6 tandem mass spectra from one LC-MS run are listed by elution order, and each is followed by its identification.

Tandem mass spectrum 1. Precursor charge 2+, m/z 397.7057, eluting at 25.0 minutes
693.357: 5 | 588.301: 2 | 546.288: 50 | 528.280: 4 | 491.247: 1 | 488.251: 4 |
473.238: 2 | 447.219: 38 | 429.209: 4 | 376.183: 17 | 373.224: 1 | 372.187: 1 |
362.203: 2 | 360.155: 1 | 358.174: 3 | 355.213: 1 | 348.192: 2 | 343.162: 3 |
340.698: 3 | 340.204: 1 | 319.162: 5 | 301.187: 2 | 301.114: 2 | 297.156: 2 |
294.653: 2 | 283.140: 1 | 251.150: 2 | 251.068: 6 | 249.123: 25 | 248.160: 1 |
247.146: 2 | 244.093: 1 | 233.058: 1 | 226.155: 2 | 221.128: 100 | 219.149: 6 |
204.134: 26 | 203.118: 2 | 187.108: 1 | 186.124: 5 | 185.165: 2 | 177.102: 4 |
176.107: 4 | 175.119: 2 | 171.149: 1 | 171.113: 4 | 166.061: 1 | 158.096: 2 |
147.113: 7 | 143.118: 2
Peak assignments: {"147.113": "y1", "204.134": "y2", "319.162": "y3", "376.183": "y4", "447.219": "y5", "546.288": "y6", "693.357": "y7", "249.123": "b2", "348.192": "b3", "186.124": "y2-H2O", "187.108": "y2-NH3", "358.174": "y4-H2O", "429.209": "y5-H2O", "528.280": "y6-H2O", "221.128": "a2", "143.118": "internal VA-CO", "171.113": "internal VA", "219.149": "internal FV-CO", "244.093": "internal AGD", "247.146": "internal FV", "301.114": "internal AGDG", "343.162": "internal VAGD"}
Leading candidate: TFVAGDGK
Estimated confidence: 0.99
Chemical formula: C35H55N9O12
Theoretical neutral mass: 793.3970 Da

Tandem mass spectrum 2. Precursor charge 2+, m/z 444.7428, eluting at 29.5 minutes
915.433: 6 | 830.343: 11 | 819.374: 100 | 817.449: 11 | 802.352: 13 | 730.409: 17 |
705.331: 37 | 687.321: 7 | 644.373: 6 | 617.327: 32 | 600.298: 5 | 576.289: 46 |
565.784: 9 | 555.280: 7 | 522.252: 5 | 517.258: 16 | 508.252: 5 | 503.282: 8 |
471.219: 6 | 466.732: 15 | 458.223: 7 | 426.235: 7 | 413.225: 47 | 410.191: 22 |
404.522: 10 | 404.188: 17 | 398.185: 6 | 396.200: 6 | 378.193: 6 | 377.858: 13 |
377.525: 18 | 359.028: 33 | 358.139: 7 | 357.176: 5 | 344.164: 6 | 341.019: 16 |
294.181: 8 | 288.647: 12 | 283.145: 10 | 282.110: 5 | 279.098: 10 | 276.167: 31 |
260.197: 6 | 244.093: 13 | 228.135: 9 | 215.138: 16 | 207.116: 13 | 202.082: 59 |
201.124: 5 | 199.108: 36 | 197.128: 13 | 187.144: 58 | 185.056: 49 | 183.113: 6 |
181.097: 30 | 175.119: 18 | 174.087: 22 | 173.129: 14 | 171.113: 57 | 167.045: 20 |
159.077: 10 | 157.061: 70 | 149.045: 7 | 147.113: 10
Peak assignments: {"147.113": "y1", "260.197": "y2", "503.282": "y4", "617.327": "y5", "730.409": "y6", "817.449": "y7", "159.077": "b2", "600.298": "y5-NH3"}
Leading candidate: ASLNNEIK
Estimated confidence: 0.90
Chemical formula: C37H65N11O14
Theoretical neutral mass: 887.4712 Da
Likely co-fragmented peptide: SNPTLNEYHTR, charge 3, m/z 444.55; its peaks: y1 175.119, b2 202.082, y2 276.167, y3 413.225, y4 576.289, y5 705.331, y6 819.374

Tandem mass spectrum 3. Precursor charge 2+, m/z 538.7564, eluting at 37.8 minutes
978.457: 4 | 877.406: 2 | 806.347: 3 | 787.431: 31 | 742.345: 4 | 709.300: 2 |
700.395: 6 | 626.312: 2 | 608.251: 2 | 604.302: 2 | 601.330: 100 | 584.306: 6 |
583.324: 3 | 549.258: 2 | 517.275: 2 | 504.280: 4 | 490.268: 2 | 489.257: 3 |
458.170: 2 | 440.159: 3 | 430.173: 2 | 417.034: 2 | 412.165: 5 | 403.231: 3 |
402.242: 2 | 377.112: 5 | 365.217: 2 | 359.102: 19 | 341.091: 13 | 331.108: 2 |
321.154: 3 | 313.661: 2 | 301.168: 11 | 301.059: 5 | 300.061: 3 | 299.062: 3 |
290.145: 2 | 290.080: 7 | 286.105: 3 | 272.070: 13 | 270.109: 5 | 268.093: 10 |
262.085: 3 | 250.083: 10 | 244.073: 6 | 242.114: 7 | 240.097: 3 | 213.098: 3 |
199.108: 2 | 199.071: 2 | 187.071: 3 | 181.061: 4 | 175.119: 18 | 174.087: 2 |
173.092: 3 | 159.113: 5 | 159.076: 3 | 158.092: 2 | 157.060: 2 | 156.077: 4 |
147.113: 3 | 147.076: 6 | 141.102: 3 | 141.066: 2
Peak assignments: {"175.119": "y1", "290.145": "y2", "403.231": "y3", "504.280": "y4", "601.330": "y5", "301.168": "y5++", "700.395": "y6", "787.431": "y7", "290.080": "b2", "377.112": "b3", "158.092": "y1-NH3", "583.324": "y5-H2O", "584.306": "y5-NH3", "272.070": "b2-H2O", "359.102": "b3-H2O", "458.170": "b4-H2O", "262.085": "a2", "199.108": "internal PT"}
Leading candidate: EC(+57.02)SVPTLDR
Estimated confidence: 0.99
Chemical formula: C43H73N13O17S
Theoretical neutral mass: 1075.4968 Da

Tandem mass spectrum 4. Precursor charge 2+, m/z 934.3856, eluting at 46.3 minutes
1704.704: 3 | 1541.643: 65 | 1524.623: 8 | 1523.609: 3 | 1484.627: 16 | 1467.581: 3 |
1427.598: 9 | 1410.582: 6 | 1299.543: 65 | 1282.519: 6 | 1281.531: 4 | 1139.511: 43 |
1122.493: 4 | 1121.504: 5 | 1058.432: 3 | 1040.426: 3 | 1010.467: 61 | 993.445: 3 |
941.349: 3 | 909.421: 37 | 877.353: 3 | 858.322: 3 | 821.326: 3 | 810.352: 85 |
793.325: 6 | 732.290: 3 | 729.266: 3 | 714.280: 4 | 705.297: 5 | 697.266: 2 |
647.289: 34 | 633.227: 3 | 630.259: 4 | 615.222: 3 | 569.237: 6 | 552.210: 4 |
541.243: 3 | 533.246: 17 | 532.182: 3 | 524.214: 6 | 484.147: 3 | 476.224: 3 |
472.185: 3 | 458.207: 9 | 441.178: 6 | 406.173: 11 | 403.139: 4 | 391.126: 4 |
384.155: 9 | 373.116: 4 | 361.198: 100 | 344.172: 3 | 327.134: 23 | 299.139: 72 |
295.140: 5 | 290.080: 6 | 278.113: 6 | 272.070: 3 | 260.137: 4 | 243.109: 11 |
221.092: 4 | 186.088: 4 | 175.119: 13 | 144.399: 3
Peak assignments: {"175.119": "y1", "361.198": "y2", "476.224": "y3", "533.246": "y4", "647.289": "y5", "810.352": "y6", "909.421": "y7", "1010.467": "y8", "1139.511": "y9", "1299.543": "y10", "1427.598": "y11", "1484.627": "y12", "1541.643": "y13", "1704.704": "y14", "327.134": "b2", "384.155": "b3", "441.178": "b4", "569.237": "b5", "729.266": "b6", "1058.432": "b9", "344.172": "y2-NH3", "630.259": "y5-NH3", "793.325": "y6-NH3", "993.445": "y8-NH3", "1121.504": "y9-H2O", "1122.493": "y9-NH3", "1281.531": "y10-H2O", "1282.519": "y10-NH3", "1410.582": "y11-NH3", "705.297": "y11-H2O++", "1524.623": "y13-NH3", "552.210": "b5-NH3", "941.349": "b8-H2O", "299.139": "a2", "541.243": "a5", "186.088": "internal GQ", "221.092": "internal YG", "243.109": "internal GGQ", "272.070": "internal C(+57.02)E-H2O", "278.113": "internal YN", "290.080": "internal C(+57.02)E", "373.116": "internal C(+57.02)ET-H2O", "391.126": "internal C(+57.02)ET", "403.139": "internal GGQC(+57.02)", "406.173": "internal YGGQ"}
Leading candidate: YYGGQC(+57.02)ETVYNGDWR
Estimated confidence: 0.99
Chemical formula: C82H110N22O27S
Theoretical neutral mass: 1866.7631 Da

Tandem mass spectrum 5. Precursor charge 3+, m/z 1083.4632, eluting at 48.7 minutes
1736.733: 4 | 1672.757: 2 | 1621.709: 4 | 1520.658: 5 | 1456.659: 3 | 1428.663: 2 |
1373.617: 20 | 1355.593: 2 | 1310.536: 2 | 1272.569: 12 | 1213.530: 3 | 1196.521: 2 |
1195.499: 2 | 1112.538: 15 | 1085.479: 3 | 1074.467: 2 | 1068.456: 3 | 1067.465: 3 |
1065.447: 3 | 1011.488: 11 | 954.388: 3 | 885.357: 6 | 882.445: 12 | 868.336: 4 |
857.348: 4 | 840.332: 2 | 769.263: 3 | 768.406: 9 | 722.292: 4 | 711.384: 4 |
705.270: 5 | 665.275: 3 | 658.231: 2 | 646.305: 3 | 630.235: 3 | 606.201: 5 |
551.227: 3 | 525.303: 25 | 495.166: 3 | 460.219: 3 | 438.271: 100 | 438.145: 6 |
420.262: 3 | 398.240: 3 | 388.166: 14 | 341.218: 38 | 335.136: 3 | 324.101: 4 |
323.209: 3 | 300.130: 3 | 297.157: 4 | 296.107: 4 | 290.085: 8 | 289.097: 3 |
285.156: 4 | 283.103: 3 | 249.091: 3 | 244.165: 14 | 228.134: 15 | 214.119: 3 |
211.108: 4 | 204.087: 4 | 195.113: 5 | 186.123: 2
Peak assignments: {"244.165": "y2", "341.218": "y3", "438.271": "y4", "525.303": "y5", "711.384": "y6", "768.406": "y7", "882.445": "y8", "1011.488": "y9", "1112.538": "y10", "1272.569": "y11", "1373.617": "y12", "1520.658": "y13", "1621.709": "y14", "1736.733": "y15", "228.134": "b2", "388.166": "b3", "551.227": "b4", "665.275": "b5", "722.292": "b6", "885.357": "b7", "1085.479": "b9", "1213.530": "b10", "323.209": "y3-H2O", "420.262": "y4-H2O", "1456.659": "y13-CH4SO", "211.108": "b2-NH3", "705.270": "b6-NH3", "868.336": "b7-NH3", "1067.465": "b9-H2O", "1068.456": "b9-NH3", "1310.536": "b11-NH3", "195.113": "internal PP", "249.091": "internal TM(+15.99)", "289.097": "internal QC(+57.02)", "296.107": "internal C(+57.02)Y-CO", "300.130": "internal QNG", "324.101": "internal C(+57.02)Y", "335.136": "internal YNG", "438.145": "internal C(+57.02)YN", "495.166": "internal C(+57.02)YNG"}
Leading candidate: VQC(+57.02)YNGYSLQNGQDTM(+15.99)TC(+57.02)TENGWSPPPK
Estimated confidence: 0.99
Chemical formula: C136H202N38O49S3
Theoretical neutral mass: 3247.3645 Da

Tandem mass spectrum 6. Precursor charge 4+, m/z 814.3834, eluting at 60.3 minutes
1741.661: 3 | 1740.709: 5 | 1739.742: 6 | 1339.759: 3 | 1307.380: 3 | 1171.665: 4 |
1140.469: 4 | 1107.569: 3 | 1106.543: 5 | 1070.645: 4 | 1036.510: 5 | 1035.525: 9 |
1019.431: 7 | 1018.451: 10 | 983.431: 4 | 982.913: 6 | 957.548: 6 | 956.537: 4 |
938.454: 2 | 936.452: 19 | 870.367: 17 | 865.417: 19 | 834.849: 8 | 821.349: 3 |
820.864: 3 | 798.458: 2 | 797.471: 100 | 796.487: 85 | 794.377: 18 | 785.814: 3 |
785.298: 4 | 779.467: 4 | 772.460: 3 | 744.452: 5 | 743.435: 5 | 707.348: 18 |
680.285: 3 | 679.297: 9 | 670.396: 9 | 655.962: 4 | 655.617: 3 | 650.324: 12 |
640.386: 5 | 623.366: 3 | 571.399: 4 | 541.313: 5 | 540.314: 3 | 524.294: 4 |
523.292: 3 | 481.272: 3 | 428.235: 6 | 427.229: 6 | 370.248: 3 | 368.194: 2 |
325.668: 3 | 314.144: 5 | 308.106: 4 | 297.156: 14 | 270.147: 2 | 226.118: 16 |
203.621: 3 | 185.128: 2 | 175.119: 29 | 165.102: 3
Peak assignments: {"175.119": "y1", "650.324": "y6", "325.668": "y6++", "707.348": "y7", "794.377": "y8", "865.417": "y9", "936.452": "y10", "1035.525": "y11", "1106.543": "y12", "308.106": "b2", "1140.469": "b8", "834.849": "b14++", "1739.742": "b15", "870.367": "b15++", "982.913": "b17++", "1018.451": "b18++", "297.156": "internal APQ", "368.194": "internal APQA"}
Leading candidate: FC(+57.02)QEFQHYPAM(+15.99)GGVAPQALAVAASGPGSSFR
Estimated confidence: 0.90
Chemical formula: C144H212N40O43S2
Theoretical neutral mass: 3253.5073 Da

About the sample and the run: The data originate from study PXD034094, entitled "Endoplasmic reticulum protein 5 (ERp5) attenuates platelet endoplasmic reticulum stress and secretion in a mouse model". organism=Mus musculus. The study asks how loss of the intracellular protein disulphide isomerase ERp5 (Pdia6) affects platelet ER stress and secretion, using mice with a platelet-specific ERp5 knockout (Pf4Cre+/ERp5fl/fl) and wild-type controls. Platelet lysates and thrombin-activated releasates were profiled by label-free proteomics. Washed mouse platelets stimulated with thrombin (0.5 U/ml, 5 min); releasate and pellet lysed in SDC, reduced, alkylated, trypsin-digested, StageTip cleanup; nanoLC C18 50 cm, 70 min gradient, Orbitrap DDA top-20 HCD. Sample conditions: genotype: wild type; material: platelet releasate; treatment: thrombin 0.5 U/ml; time: 5 min; sex: male. Proteins were digested with trypsin. Precursors were fragmented using HCD; instrument: Q Exactive HF.